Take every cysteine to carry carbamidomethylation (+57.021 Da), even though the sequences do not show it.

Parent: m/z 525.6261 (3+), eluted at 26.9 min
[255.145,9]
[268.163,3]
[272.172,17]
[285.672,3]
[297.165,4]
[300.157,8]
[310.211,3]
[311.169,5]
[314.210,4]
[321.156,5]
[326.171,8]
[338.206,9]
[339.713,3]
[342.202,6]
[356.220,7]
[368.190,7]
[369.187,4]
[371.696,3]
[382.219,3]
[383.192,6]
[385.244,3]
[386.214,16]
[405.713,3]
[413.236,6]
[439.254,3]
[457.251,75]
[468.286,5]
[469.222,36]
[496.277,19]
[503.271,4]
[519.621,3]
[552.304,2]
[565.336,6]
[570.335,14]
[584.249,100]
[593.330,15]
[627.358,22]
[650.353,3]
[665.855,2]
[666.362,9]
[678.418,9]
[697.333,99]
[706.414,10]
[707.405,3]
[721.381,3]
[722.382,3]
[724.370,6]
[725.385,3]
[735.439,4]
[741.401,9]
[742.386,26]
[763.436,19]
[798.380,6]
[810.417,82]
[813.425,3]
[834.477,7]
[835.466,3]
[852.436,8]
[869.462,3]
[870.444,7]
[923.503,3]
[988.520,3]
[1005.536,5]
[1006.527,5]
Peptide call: LPDLGPIGANGLANPR
Est. probability: 98%
PTMs: none | Elemental formula: C69H115N21O21 | Precursor mass error: -0.7 ppm | Backbone bonds with an ion: 12 of 15 | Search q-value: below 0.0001 | Neutral mass: 1573.856 Da
Identified fragments:
* 255.145 = y2-NH3
* 268.163 = internal-LGP
* 272.172 = y2
* 285.672 = y5²⁺
* 326.171 = b3
* 369.187 = y3-NH3
* 383.192 = internal-PDLG
* 386.214 = y3
* 439.254 = b4
* 457.251 = y4
* 496.277 = b5
* 519.621 = p-H2O³⁺
* 565.336 = a6
* 570.335 = y5
* 593.330 = b6
* 627.358 = y6
* 678.418 = a7
* 706.414 = b7
* 722.382 = y15-H2O²⁺
* 724.370 = y7-NH3
* 735.439 = a8
* 741.401 = y7
* 763.436 = b8
* 834.477 = b9
* 852.436 = y9-NH3
* 869.462 = y9
* 988.520 = b11-NH3
* 1005.536 = b11

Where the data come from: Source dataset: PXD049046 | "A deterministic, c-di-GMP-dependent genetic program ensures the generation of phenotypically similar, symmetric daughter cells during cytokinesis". The sample material stems from Myxococcus xanthus. Conditions of this sample: material: cells; treatment: biotin 100 µM and cephalexin 35 µg/ml; time: 4 h; medium: 1% CTT liquid medium; extract: streptavidin enrichment of biotinylated proteins, on-bead tryptic digest. The proteins underwent trypsin digestion. Instrument: Orbitrap Exploris 480, HCD.